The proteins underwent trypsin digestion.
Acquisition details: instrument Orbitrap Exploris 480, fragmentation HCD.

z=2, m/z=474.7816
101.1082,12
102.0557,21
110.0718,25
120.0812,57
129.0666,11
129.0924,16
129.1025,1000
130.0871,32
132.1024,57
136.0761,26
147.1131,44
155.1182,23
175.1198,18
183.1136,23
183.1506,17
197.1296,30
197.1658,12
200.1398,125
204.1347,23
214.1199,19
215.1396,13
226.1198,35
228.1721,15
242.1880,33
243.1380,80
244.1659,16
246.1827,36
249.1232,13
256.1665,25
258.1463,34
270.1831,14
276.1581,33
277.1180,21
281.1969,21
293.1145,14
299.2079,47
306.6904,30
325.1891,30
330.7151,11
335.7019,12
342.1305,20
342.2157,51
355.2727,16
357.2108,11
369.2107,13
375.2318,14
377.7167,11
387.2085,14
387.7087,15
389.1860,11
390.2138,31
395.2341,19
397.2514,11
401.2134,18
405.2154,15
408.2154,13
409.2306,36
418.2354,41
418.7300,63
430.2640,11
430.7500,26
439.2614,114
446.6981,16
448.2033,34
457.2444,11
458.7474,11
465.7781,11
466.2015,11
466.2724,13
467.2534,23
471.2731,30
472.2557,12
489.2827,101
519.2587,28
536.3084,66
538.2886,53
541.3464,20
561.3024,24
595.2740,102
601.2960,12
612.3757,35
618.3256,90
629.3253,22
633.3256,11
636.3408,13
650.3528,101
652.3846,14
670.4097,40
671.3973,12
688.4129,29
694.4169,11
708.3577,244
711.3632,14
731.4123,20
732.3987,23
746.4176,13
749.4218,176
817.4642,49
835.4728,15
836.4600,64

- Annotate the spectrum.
  y1 = 132.1024, y3 = 408.2154, y4 = 536.3084, y5 = 650.3528, y6 = 749.4218, y7++ = 439.2614, b2 = 200.1398, b3 = 299.2079, b5 = 541.3464, b6 = 688.4129, b7 = 817.4642, b7++ = 409.2306, y2-H2O = 243.1380, y5-NH3 = 633.3256, y6-H2O = 731.4123, y6-NH3 = 732.3987, y7-NH3++ = 430.7500, b2-NH3 = 183.1136, b3-H2O = 281.1969, b6-H2O = 670.4097, b6-H2O++ = 335.7019, precursor-H2O++ = 465.7781, precursor-NH3++ = 466.2724, int. KVN = 342.2157, int. NKF = 390.2138, int. KFE = 405.2154, int. VNKF = 489.2827, int. NKFE = 519.2587, imm(K) = 101.1082, imm(E) = 102.0557, imm(F) = 120.0812

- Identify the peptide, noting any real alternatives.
  * AKVNKFEI: 99%

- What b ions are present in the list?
  b2, b3, b5, b6 and b7.